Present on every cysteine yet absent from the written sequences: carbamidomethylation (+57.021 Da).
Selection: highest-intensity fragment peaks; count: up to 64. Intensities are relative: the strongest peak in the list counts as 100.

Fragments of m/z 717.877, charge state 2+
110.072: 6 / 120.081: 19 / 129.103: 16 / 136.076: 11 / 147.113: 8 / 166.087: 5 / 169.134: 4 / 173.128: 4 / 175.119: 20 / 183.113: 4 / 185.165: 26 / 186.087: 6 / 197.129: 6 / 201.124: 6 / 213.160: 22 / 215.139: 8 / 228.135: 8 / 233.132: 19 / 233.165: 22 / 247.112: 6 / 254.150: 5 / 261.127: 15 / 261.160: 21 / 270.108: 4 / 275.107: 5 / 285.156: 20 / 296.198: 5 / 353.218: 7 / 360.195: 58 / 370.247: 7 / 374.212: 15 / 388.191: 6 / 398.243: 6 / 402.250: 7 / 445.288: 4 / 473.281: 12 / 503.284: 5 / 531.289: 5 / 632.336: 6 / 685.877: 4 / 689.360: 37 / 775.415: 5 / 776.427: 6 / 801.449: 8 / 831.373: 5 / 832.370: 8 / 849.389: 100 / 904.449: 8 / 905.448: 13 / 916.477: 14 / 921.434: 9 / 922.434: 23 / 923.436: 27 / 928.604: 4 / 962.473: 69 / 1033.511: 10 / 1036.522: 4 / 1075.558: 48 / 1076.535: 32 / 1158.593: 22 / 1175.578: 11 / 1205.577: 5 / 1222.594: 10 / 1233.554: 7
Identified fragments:
175.12 y1
185.17 a2
213.16 b2
228.14 int(NI)
233.13 int(M(ox)L-CO)
247.11 int(VM(ox))
261.13 int(M(ox)L)
296.20 b3-CH4SO
360.20 b3
374.21 int(M(ox)LL)
402.25 y3
445.29 a4
473.28 b4
531.29 y4
632.34 y5
685.88 precursor-CH4SO++
689.36 y6
831.37 y7-H2O
832.37 y7-NH3
849.39 y7
962.47 y8
1033.51 b9
1075.56 y9
1158.59 y10-CH4SO
1205.58 y10-NH3
1222.59 y10
Proposed sequence: LVM(ox)LLCGTENIR - 99%
Modifications: oxidation on M3; Molecular formula: C60H107N17O19S2; Share of listed intensity explained: 59%; Cleavages seen: 9 of 11; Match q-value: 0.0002; Organism: Vibrio cholerae; Observed mass: 1433.739 Da; Stretches of unproven order: L1-V2, N10-I11

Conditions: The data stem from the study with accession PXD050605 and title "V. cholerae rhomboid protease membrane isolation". The specimen is from Vibrio cholerae O1 biovar El Tor str. N16961. Experimental condition: strain: N16961; material: membrane fraction; fraction: gel band 10. Proteins were proteolysed with trypsin. MS/MS acquired on Orbitrap Fusion Lumos.